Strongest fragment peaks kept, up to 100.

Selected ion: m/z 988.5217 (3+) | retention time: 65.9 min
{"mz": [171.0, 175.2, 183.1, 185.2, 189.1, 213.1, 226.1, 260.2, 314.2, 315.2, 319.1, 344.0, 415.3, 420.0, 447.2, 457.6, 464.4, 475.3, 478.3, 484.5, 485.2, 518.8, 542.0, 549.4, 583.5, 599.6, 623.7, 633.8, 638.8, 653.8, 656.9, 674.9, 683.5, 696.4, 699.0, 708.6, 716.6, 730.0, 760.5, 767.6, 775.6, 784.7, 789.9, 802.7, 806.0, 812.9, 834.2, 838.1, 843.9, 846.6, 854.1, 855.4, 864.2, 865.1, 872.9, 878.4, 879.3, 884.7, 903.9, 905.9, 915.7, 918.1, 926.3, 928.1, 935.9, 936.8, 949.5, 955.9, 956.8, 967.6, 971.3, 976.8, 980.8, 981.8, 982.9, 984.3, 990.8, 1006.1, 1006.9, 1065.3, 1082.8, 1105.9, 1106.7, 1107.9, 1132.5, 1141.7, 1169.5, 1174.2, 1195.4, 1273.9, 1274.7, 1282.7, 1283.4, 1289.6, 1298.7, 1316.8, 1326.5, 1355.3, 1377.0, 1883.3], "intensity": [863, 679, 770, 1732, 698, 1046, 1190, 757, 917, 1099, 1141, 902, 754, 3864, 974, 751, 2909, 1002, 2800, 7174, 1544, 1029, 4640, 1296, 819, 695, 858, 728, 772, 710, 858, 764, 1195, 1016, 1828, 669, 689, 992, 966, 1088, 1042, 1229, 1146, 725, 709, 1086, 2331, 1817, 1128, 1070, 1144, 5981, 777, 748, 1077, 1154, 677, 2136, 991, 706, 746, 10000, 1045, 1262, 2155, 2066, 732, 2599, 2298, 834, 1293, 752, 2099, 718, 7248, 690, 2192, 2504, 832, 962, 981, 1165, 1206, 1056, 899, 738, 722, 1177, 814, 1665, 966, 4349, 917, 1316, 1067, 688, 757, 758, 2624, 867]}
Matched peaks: y_1 = 175.2; a_2 = 185.2; b_2 = 213.1; b_3 = 314.2; y_7²⁺ = 420.0; y_8²⁺ = 484.5; y_9²⁺ = 542.0; y_10²⁺ = 599.6; y_17³⁺ = 656.9; y_14²⁺ = 834.2; y_23³⁺ = 855.4; b_9-NH3 or y_24-H2O³⁺ = 878.4; y_25³⁺ or y_16-H2O²⁺ = 918.1; y_8-H2O = 949.5; y_26³⁺ = 955.9; y_8 = 967.6; precursor-H2O³⁺ = 982.9; y_9 = 1082.8; y_20²⁺ = 1141.7; y_24-H2O²⁺ = 1316.8
Likeliest peptide: VLTSPAINVTDADRITVDDEPLPARER
Match probability: 90%
Modifications: none; Formula: C126H211N37O45; Theoretical neutral mass: 2962.5360 Da; Bonds covered: 12 of 26; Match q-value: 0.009; From protein: Pseudouridine synthase (KEC54_21785, A0AAX3WC06); Location: 54-80; Organism: Methylorubrum extorquens

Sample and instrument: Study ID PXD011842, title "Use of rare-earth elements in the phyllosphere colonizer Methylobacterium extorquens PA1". Origin (species): Methylorubrum extorquens PA1. Conditions of this sample: strain: PA1; material: bacterial cells. The protease here was trypsin. Spectra from Orbitrap Fusion, fragmentation method HCD. Fragment m/z values are accurate only to about 0.5.